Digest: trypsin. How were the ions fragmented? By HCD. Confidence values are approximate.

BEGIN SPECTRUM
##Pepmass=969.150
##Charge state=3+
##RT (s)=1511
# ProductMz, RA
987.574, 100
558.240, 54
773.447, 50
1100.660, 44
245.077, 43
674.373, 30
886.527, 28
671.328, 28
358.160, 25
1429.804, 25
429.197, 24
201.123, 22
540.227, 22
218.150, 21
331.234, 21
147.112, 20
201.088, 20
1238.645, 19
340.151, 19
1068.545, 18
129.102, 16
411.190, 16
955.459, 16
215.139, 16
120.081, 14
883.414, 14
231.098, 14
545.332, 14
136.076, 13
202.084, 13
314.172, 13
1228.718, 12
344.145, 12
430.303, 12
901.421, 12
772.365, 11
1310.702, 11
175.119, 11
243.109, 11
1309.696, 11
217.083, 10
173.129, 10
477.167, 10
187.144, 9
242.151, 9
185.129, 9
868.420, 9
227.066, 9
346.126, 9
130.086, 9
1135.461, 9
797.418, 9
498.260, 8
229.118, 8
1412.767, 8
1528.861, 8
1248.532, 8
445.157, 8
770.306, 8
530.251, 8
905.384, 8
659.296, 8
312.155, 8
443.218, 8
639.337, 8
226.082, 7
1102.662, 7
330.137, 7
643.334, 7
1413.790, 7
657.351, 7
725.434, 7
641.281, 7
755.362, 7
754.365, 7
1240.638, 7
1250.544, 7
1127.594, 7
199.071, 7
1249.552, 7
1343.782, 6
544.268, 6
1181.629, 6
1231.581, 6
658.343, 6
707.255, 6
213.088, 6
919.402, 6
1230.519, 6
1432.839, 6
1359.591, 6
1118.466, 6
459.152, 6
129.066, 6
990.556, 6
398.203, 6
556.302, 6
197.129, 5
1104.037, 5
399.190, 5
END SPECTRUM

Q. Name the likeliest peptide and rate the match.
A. EDIAEITEMDTEVSNQITLVEDVLAK
Conf.: 0.99

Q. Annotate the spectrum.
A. 129.102 y1-H2O+; 130.086 y1-NH3+; 147.112 y1+; 185.129 int IA; 187.144 int IT-CO; 197.129 int IT-H2O; 201.088 int AE; 201.123 y2-NH3+; 202.084 int SN; 213.088 int TE-H2O; 215.139 int IT; 217.083 a2+; 218.150 y2+; 227.066 b2-H2O+; 229.118 int DI; 231.098 int TE; 242.151 int QI; 243.109 int NQ; 245.077 b2+; 314.172 int IAE; 331.234 y3+; 340.151 b3-H2O+; 344.145 int VED; 346.126 int DTE; 358.160 b3+; 411.190 b4-H2O+; 429.197 b4+; 430.303 y4+; 443.218 int VEDV; 477.167 int TEMD; 530.251 a5+; 540.227 b5-H2O+; 545.332 y5+; 558.240 b5+; 643.334 a6+; 657.351 y6-NH3+; 671.328 b6+; 674.373 y6+; 754.365 b7-H2O+; 772.365 b7+; 773.447 y7+; 883.414 b8-H2O+; 886.527 y8+; 901.421 b8+; 987.574 y9+; 1100.660 y10+; 1228.718 y11+; 1230.519 b11-H2O+; 1248.532 b11+; 1412.767 y13-NH3+; 1429.804 y13+; 1528.861 y14+